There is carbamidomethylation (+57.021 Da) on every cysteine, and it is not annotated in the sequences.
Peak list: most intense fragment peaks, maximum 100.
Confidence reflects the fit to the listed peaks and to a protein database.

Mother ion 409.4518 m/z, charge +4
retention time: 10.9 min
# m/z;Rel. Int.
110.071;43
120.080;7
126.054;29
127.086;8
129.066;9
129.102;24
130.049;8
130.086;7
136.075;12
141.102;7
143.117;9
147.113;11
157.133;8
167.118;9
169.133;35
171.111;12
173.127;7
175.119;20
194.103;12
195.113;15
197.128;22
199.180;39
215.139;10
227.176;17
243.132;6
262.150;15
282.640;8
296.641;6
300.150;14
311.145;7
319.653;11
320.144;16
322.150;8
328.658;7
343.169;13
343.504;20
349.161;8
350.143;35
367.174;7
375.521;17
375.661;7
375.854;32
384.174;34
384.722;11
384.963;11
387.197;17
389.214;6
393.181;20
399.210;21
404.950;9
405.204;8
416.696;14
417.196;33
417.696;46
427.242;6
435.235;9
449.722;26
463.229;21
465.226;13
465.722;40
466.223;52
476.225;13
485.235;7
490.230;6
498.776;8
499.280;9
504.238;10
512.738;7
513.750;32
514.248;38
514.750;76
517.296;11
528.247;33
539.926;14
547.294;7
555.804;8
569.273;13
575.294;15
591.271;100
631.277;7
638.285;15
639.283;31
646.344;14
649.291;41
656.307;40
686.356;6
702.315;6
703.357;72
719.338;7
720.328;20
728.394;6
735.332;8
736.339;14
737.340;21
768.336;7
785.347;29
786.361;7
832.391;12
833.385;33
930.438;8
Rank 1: QTHLEGALEQEHSR
Confidence: 0.99
Close rivals: none found
Modified residues: none; Theoretical neutral mass: 1633.7808 Da; Precursor error: -1.7 ppm; Cleavages seen: 11 of 13; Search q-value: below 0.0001; Species: Homo sapiens; Observed mass: 1633.778 Da
Peak labels: 703.357 = y12++, 110.071 = imm. H, 649.291 = b6-NH3, 656.307 = y5, 514.248 = y9++ iso1, 350.143 = b3-NH3, 384.174 = y6-H2O++, 528.247 = y4, 513.750 = y9++, 639.283 = y5-NH3, 785.347 = y6, 449.722 = y7++, 463.229 = b4-NH3, 399.210 = y3, 175.119 = y1, 393.181 = y6++, 720.328 = b7-NH3, 320.144 = y5-NH3++, 262.150 = y2, 300.150 = y7+++, 569.273 = y10-H2O++, 319.653 = y5-H2O++, 404.950 = prec-H2O++++, 349.161 = b3-H2O, 405.204 = prec-NH3++++, 485.235 = y8++, 328.658 = y5++, 719.338 = b7-H2O, 367.174 = b3, 768.336 = y6-NH3, 296.641 = b5-NH3++

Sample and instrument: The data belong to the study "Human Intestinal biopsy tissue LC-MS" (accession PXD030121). Species of origin: Homo sapiens. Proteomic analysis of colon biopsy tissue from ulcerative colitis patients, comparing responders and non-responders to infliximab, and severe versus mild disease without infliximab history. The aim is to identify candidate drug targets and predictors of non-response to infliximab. Recorded for this sample: material: colon biopsy tissue; clinical group: severe ulcerative colitis; treatment: none (no infliximab history). The protease used was trypsin. Instrument = Orbitrap Exploris 480; fragmentation = HCD.